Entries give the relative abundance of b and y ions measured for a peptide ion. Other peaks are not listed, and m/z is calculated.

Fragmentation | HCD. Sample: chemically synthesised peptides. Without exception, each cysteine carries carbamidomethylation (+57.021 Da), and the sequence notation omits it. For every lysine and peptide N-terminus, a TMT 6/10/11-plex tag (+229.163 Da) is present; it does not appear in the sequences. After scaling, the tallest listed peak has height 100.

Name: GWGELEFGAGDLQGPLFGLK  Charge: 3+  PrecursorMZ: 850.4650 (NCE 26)
376.28, 43 [y1]
452.30, 48 [y6++]
473.27, 4 [b2]
480.81, 30 [y7++]
489.36, 17 [y2]
544.84, 11 [y8++]
546.38, 100 [y3]
601.38, 4 [y9++]
659.34, 10 [b4]
693.45, 46 [y4]
751.43, 3 [y13++]
772.42, 15 [b5]
806.53, 5 [y5]
901.46, 51 [b6]
903.59, 49 [y6]
960.61, 84 [y7]
1048.53, 31 [b7]
1088.67, 29 [y8]
1105.55, 14 [b8]
1176.59, 20 [b9]
1201.75, 5 [y9]
1233.61, 6 [b10]
1348.64, 33 [b11]
1461.72, 15 [b12]
1589.78, 24 [b13]
1646.80, 13 [b14]

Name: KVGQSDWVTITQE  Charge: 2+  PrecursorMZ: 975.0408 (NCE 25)
276.12, 12 [y2]
377.17, 26 [y3]
490.25, 5 [y4]
537.32, 23 [b6++]
587.43, 5 [b1]
591.30, 11 [y5]
630.36, 12 [b7++]
679.90, 45 [b8++]
686.50, 3 [b2]
690.37, 2 [y6]
730.42, 84 [b9++]
786.96, 100 [b10++]
837.48, 89 [b11++]
876.45, 8 [y7]
901.51, 65 [b12++]
1073.64, 18 [b6]
1259.71, 4 [b7]
1358.78, 16 [b8]
1459.83, 5 [b9]
1572.92, 5 [b10]

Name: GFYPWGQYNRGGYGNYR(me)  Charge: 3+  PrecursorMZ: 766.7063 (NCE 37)
189.13, 29 [y1]
287.19, 19 [b1]
352.20, 3 [y2]
434.26, 48 [b2]
478.74, 3 [y8++]
523.26, 6 [y4]
535.76, 2 [y9++]
597.32, 100 [b3]
617.29, 3 [y10++]
681.32, 1 [y11++]
686.33, 2 [y5]
694.38, 4 [b4]
709.83, 7 [y12++]
743.35, 7 [y6]
749.88, 4 [b10++]
800.37, 19 [y7]
802.87, 5 [y13++]
806.90, 2 [b12++]
851.40, 30 [y14++]
880.46, 10 [b5]
888.43, 2 [b13++]
916.94, 5 [b14++]
932.93, 11 [y15++]
937.48, 12 [b6]
973.96, 12 [b15++]
1006.46, 5 [y16++]
1055.49, 10 [b16++]
1065.54, 9 [b7]
1070.51, 16 [y9]
1342.64, 2 [b9]

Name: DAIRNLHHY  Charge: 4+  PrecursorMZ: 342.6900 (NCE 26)
182.08, 21 [y1]
228.60, 3 [y3++]
285.15, 4 [y4++]
319.14, 24 [y2]
341.85, 6 [y8+++]
343.21, 30 [b4++]
345.20, 45 [b1]
350.54, 2 [b7+++]
396.23, 4 [b8+++]
400.23, 51 [b5++]
416.23, 27 [b2]
420.22, 10 [y6++]
456.20, 12 [y3]
456.78, 20 [b6++]
476.76, 8 [y7++]
525.31, 100 [b7++]
529.32, 9 [b3]
912.55, 7 [b6]

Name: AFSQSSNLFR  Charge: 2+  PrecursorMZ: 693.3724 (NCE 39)
175.12, 100 [y1]
301.21, 78 [b1]
322.19, 17 [y2]
435.27, 10 [y3]
448.28, 37 [b2]
535.31, 29 [b3]
549.31, 7 [y4]
636.35, 13 [y5]
663.37, 37 [b4]
723.38, 17 [y6]
750.40, 22 [b5]
837.43, 19 [b6]
851.44, 13 [y7]
938.47, 28 [y8]
951.47, 70 [b7]
1064.56, 20 [b8]
1085.54, 35 [y9]
1211.63, 24 [b9]

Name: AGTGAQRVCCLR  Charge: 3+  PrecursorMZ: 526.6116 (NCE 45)
175.12, 100 [y1]
288.20, 10 [y2]
301.21, 11 [b1]
358.23, 14 [b2]
436.25, 16 [b7++]
448.23, 12 [y3]
459.28, 17 [b3]
485.79, 4 [b8++]
516.30, 58 [b4]
565.80, 10 [b9++]
587.34, 26 [b5]
608.26, 33 [y4]
639.31, 6 [y11++]
702.36, 4 [b11++]
707.33, 25 [y5]
715.39, 8 [b6]

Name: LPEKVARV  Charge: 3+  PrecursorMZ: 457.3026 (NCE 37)
118.09, 4 [y1]
274.19, 3 [y2]
343.25, 66 [b1]
345.22, 5 [y3]
401.28, 13 [y5++]
444.29, 4 [y4]
463.81, 84 [b4++]
465.80, 9 [y6++]
513.34, 46 [b5++]
514.33, 100 [y7++]
548.86, 38 [b6++]
569.35, 10 [b3]
930.59, 1 [y6]
1027.65, 5 [y7]

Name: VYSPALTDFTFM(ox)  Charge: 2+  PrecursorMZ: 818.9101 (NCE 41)
166.05, 55 [y1]
313.12, 29 [y2]
329.24, 33 [b1]
414.17, 1 [y3]
492.30, 35 [b2]
579.33, 67 [b3]
676.39, 2 [b4]
747.42, 100 [b5]
860.51, 23 [b6]
961.56, 6 [b7]
1076.58, 31 [b8]
1223.65, 2 [b9]

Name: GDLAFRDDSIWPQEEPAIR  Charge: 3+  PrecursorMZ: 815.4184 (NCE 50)
175.12, 73 [y1]
287.19, 9 [b1]
288.20, 7 [y2]
359.24, 4 [y3]
402.22, 100 [b2]
445.26, 4 [b6++]
456.29, 58 [y4]
502.77, 8 [b7++]
515.30, 50 [b3]
560.29, 33 [b8++]
585.34, 10 [y5]
586.34, 65 [b4]
603.80, 12 [b9++]
660.34, 5 [b10++]
714.38, 5 [y6]
733.41, 14 [b5]
753.38, 3 [b11++]
842.44, 4 [y7]
939.49, 13 [y8]
1119.56, 8 [b8]
1125.57, 2 [y9]
1135.57, 3 [b18++]
1206.60, 2 [b9]
1319.68, 2 [b10]
1325.68, 2 [y11]

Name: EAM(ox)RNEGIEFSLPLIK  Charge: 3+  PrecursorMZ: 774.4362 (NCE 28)
350.25, 33 [y4++]
359.21, 3 [b1]
367.20, 2 [b4++]
376.28, 21 [y1]
406.79, 4 [y5++]
424.22, 2 [b5++]
488.74, 12 [b6++]
489.36, 13 [y2]
573.79, 2 [b8++]
602.44, 7 [y3]
638.31, 19 [b9++]
699.50, 100 [y4]
711.85, 11 [b10++]
755.36, 36 [b11++]
811.91, 90 [b12++]
812.58, 6 [y5]
860.43, 3 [b13++]
899.61, 4 [y6]
916.97, 6 [b14++]
973.52, 4 [b15++]
1046.68, 4 [y7]
1345.83, 2 [y10]

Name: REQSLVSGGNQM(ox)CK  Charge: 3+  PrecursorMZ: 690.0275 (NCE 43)
193.64, 4 [b1++]
258.16, 9 [b2++]
268.66, 6 [y2++]
322.19, 7 [b3++]
365.71, 52 [b4++]
376.28, 86 [y1]
386.27, 16 [b1]
422.25, 56 [b5++]
463.23, 1 [y5++]
471.78, 34 [b6++]
515.31, 24 [b2]
536.31, 100 [y2]
543.81, 14 [b8++]
572.32, 21 [b9++]
629.34, 44 [b10++]
643.37, 6 [b3]
683.34, 10 [y3]
693.37, 13 [b11++]
811.40, 2 [y4]
843.49, 23 [b5]
942.56, 9 [b6]
1029.59, 4 [b7]
1086.61, 4 [b8]
1143.63, 6 [b9]
1257.67, 10 [b10]
1385.73, 1 [b11]

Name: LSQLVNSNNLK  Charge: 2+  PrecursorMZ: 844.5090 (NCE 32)
343.25, 84 [b1]
376.28, 100 [y1]
430.29, 42 [b2]
489.36, 30 [y2]
558.34, 80 [b3]
603.40, 26 [y3]
671.43, 91 [b4]
717.45, 26 [y4]
770.50, 82 [b5]
804.48, 42 [y5]
884.54, 33 [b6]
918.52, 93 [y6]
971.57, 15 [b7]
1017.59, 60 [y7]
1085.62, 16 [b8]
1130.67, 32 [y8]
1199.66, 27 [b9]
1258.73, 15 [y9]
1312.74, 23 [b10]
1345.76, 55 [y10]